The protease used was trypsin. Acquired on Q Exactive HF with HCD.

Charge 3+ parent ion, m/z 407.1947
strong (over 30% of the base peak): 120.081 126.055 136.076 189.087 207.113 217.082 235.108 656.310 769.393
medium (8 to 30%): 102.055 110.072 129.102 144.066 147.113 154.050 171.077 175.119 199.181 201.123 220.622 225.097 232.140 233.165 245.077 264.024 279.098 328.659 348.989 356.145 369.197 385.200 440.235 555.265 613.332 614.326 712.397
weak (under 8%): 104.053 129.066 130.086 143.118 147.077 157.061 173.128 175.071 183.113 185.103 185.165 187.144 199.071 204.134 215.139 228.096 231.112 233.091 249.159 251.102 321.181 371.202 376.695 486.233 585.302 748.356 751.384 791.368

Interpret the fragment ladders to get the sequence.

The precursor ion at m/z 407.1947 carries charge 3+, so its neutral mass is 1218.562 Da.

Reading from the C-terminal end, the y series starts at water plus a proton (19.018):
y1 175.119: +156.101 = R
y2 232.140: +57.021 = G
y3 369.197: +137.057 = H
y4 440.235: +71.038 = A
y5 555.265: +115.030 = D
y6 656.310: +101.045 = T
y7 769.393: +113.083 = L/I
What is left from the last y ion to MH+: 450.18 = an unresolved gap

What the steps support is <gap 450.18>LTDAHGR; they leave the rest open. I and L are not distinguished.

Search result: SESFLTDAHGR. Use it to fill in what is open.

Gap 450.18 -> SESF (450.175)
Calculated mass 1218.563 Da; observed 1218.562 Da.

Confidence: secure
Fragment annotation:
- immonium F, 120.08
- int SF-28, 207.11
- a2, 189.09
- y6, 656.31
- b2, 217.08
- y7, 769.39
- int SF, 235.11
- y5, 555.27
- y4, 440.24
- y6^2, 328.66
- y1, 175.12
- immonium H, 110.07
- y7^2, 385.20
- immonium E, 102.06
- y4^2, 220.62
- y2, 232.14
- y3, 369.20
- int LT, 215.14
- int LT-28, 187.14
- y3^2, 185.10
- b2-18, 199.07
- y7-18, 751.38